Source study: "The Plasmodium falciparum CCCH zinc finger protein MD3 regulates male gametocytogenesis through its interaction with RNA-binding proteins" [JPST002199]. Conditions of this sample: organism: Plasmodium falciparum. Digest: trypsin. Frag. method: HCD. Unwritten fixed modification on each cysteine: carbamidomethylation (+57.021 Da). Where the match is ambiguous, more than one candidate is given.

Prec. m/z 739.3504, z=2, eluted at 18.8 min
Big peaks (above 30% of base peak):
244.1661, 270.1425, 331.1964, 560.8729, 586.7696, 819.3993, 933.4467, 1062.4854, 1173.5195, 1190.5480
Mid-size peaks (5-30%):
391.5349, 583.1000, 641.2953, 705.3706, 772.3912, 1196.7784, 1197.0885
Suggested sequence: SSIQENNTCISPK [99%]
Monoisotopic mass: 1476.6879 Da; Explained intensity: 80%; Cleavages seen: 7 of 12; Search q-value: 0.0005; Residues whose order the peaks leave open: S1-I3, T8-I10, P12-K13
Fragment annotation:
  244.17 y(2)
  270.14 b(3)-H2O
  331.20 y(3)
  586.77 y(10)-H2O^2
  641.30 b(6)-H2O
  705.37 y(6)
  819.40 y(7)
  933.45 y(8)
  1062.49 y(9)
  1173.52 y(10)-NH3
  1190.55 y(10)